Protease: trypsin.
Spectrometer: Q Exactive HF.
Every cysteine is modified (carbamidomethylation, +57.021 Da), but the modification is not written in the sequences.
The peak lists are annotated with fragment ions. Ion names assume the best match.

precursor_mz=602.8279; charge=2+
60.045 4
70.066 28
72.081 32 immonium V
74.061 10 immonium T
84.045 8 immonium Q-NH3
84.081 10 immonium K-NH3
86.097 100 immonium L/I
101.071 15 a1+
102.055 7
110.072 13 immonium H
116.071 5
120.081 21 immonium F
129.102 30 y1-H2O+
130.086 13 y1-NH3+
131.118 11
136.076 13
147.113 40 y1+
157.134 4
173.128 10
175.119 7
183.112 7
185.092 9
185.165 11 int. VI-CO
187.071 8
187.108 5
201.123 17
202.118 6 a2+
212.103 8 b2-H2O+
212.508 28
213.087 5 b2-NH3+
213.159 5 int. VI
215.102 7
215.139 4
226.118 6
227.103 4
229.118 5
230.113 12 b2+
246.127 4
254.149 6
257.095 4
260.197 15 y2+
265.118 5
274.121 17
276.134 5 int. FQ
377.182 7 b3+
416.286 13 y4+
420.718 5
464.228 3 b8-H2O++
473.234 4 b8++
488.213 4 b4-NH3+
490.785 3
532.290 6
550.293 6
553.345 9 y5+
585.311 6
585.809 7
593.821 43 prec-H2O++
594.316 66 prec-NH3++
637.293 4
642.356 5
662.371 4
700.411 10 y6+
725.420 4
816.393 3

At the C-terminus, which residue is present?
Lysine (K).

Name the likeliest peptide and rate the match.
QTFQFHGVIK, probability 99%